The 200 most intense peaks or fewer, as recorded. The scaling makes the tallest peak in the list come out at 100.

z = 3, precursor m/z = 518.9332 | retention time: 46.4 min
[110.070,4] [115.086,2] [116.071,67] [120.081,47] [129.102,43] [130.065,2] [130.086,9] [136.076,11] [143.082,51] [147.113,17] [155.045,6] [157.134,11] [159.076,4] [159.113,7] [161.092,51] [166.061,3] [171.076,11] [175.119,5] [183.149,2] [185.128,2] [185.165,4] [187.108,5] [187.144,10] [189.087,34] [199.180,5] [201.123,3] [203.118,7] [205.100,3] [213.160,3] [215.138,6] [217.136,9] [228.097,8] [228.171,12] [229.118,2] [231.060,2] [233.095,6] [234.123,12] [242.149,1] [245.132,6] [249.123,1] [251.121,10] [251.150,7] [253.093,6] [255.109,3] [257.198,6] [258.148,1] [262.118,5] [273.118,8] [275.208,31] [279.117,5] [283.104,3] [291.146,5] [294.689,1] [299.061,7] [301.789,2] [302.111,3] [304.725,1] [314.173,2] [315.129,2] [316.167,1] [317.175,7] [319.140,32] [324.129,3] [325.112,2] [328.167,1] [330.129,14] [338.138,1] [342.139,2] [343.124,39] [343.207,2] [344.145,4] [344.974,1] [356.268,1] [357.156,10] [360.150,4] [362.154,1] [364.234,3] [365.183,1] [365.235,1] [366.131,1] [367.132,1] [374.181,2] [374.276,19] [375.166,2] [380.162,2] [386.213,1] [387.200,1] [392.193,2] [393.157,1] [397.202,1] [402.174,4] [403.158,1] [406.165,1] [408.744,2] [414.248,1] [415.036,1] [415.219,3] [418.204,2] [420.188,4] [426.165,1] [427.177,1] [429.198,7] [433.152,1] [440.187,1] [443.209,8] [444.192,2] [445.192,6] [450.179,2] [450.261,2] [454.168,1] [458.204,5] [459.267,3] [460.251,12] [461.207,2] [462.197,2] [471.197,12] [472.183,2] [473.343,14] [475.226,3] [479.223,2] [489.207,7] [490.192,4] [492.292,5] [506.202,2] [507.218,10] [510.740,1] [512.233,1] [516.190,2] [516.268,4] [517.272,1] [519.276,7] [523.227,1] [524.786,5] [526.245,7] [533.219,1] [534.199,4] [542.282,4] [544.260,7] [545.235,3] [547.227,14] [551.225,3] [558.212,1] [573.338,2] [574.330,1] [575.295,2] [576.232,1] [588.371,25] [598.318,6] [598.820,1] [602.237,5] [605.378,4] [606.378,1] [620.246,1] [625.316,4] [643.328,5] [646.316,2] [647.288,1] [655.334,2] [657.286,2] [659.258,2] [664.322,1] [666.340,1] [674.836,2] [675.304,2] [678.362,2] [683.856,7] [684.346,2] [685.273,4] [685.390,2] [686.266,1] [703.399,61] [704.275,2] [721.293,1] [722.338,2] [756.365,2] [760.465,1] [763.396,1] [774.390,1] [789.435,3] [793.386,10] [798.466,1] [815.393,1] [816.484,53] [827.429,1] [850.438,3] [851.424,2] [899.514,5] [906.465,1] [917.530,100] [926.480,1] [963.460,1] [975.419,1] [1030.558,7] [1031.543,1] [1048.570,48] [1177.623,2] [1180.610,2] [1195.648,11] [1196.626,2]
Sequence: STGNFMTLDDVVKK
Estimated confidence: 0.99
Other contenders: none
Chemical formula: C67H111N17O23S
Monoisotopic mass: 1553.7759 Da
Precursor mass error: +1.2 ppm
Share of listed intensity explained: 63%
Measured neutral mass: 1553.778 Da
Residues the ladder does not order: S1-T2, G3-N4
Fragment annotation:
- imm. F, 120.081
- y1-H2O, 129.102
- y1-NH3, 130.086
- y1, 147.113
- internal TG, 159.076
- a2, 161.092
- b2-H2O, 171.076
- internal TL-CO, 187.144
- b2, 189.087
- internal LD-CO, 201.123
- internal MT-CO, 205.100
- internal TL, 215.138
- b3-H2O, 228.097
- internal VK, 228.171
- internal LD, 229.118
- internal DD, 231.060
- internal MT, 233.095
- internal NF-CO, 234.123
- internal FM-CO, 251.121
- internal TGN-H2O, 255.109
- y2-H2O, 257.198
- internal NF, 262.118
- internal TGN, 273.118
- y2, 275.208
- internal FM, 279.117
- y5++, 294.689
- internal DVV, 314.173
- internal GNF, 319.140
- internal DDV, 330.129
- b4-H2O, 342.139
- b4-NH3, 343.124
- internal LDD, 344.145
- y3-H2O, 356.268
- b4, 360.150
- internal FMT-H2O, 362.154
- y3, 374.276
- internal FMT, 380.162
- internal NFM, 393.157
- y7++, 408.744
- internal TGNF, 420.188
- internal DDVV, 429.198
- internal TLDD, 445.192
- internal GNFM, 450.179
- y8-H2O++, 450.261
- y8++, 459.267
- internal MTLD, 461.207
- y4, 473.343
- a5, 479.223
- b5-H2O, 489.207
- b5-NH3, 490.192
- b5, 507.218
- y9-NH3++, 516.268
- y9++, 524.786
- y5, 588.371
- y10++, 598.318
- y10++ 13C, 598.820
- b6-H2O, 620.246
- y12++, 683.856
- y6-H2O, 685.390
- y6, 703.399
- b7-H2O, 721.293
- y7-H2O, 798.466
- y7, 816.484
- y8-H2O, 899.514
- y8, 917.530
- y9-H2O, 1030.558
- y9-NH3, 1031.543
- y9, 1048.570
- y10-H2O, 1177.623
- y10, 1195.648

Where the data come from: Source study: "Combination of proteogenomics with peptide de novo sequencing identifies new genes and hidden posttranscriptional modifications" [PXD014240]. The sample originates from Sordaria macrospora. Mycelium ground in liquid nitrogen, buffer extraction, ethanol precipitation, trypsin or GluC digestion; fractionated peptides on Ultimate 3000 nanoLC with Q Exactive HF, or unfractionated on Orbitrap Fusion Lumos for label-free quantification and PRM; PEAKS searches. Recorded for this sample: strain: R19027 (wild type); genotype: wild type; genome: PRJNA391581; material: mycelium; time: 7 days; medium: BMM liquid medium; method: trypsin digestion, pH 8. For digestion, trypsin was used.